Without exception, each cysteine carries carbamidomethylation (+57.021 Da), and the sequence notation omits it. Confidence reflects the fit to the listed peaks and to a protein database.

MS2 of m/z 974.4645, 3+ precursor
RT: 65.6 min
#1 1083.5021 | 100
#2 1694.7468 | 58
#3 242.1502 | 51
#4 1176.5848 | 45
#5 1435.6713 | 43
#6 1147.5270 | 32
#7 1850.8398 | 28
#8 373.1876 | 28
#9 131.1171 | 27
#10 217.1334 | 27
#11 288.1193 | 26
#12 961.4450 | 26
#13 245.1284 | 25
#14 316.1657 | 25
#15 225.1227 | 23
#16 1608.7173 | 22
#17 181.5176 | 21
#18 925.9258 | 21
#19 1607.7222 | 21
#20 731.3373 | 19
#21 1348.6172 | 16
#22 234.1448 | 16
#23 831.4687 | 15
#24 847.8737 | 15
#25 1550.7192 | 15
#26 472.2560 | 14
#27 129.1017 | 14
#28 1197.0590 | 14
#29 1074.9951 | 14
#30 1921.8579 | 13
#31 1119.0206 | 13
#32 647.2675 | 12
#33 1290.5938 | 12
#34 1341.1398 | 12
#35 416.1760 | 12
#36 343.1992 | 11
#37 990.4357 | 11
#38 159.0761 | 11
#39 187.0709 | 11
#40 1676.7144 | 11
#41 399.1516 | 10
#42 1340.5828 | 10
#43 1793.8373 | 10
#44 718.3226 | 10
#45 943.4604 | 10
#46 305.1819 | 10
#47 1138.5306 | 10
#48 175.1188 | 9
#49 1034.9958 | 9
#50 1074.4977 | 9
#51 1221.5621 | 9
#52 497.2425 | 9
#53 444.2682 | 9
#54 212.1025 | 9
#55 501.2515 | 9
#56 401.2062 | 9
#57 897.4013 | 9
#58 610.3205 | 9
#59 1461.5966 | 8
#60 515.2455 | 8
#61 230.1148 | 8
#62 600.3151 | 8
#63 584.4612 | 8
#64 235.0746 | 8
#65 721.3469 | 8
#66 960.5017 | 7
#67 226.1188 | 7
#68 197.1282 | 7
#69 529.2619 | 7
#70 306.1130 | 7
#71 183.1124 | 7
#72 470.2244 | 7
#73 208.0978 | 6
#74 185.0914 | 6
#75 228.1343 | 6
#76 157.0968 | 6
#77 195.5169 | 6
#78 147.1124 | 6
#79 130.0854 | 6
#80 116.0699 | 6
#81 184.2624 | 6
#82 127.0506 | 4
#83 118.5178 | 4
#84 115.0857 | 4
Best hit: LQTGEVGAPFAGVSGDSGDSEEGREALASK
Reliability: 99%
Not ruled out: none
Formula: C121H193N35O49; Calculated mass: 2920.3686 Da; Precursor error: +1.0 ppm; Matched intensity: 74%; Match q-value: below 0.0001; Taxon: Toxoplasma gondii; Precursor neutral mass: 2920.372 Da
Fragment ions: {"y1-H2O": 129.1017, "y1-NH3": 130.0854, "y1": 147.1124, "internal VG": 157.0968, "internal TG": 159.0761, "internal GE": 187.0709, "internal QT-H2O": 212.1025, "internal PF-CO": 217.1334, "b2-NH3": 225.1227, "internal GAP": 226.1188, "internal VGA": 228.1343, "internal QT": 230.1148, "y2": 234.1448, "b2": 242.1502, "internal PF": 245.1284, "internal TGE": 288.1193, "y3": 305.1819, "internal APF": 316.1657, "b3": 343.1992, "internal GAPF": 373.1876, "internal QTGE": 416.1760, "internal PFAGV": 472.2560, "b5": 529.2619, "b6-H2O": 610.3205, "y14++": 718.3226, "y8": 831.4687, "y17++": 847.8737, "y18++": 897.4013, "y19++": 925.9258, "y9": 960.5017, "y20++": 961.4450, "y22-H2O++": 1074.4977, "y22-NH3++": 1074.9951, "y22++": 1083.5021, "y23++": 1119.0206, "y24-H2O++": 1138.5306, "y24++": 1147.5270, "y11": 1176.5848, "y25++": 1197.0590, "y13": 1348.6172, "y14": 1435.6713, "y15": 1550.7192, "y16": 1607.7222, "y16 isotope": 1608.7173, "y17-H2O": 1676.7144, "y17": 1694.7468, "y18": 1793.8373, "y19": 1850.8398, "y20": 1921.8579}

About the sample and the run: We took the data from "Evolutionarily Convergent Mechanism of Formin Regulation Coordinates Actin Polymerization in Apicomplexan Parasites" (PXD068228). Sampled organism(s): Toxoplasma gondii ME49. Experimental condition: strain: ME49; extract: in-gel tryptic digest. The sample was digested using trypsin. The mass spectrometer used for acquisition was Orbitrap Eclipse.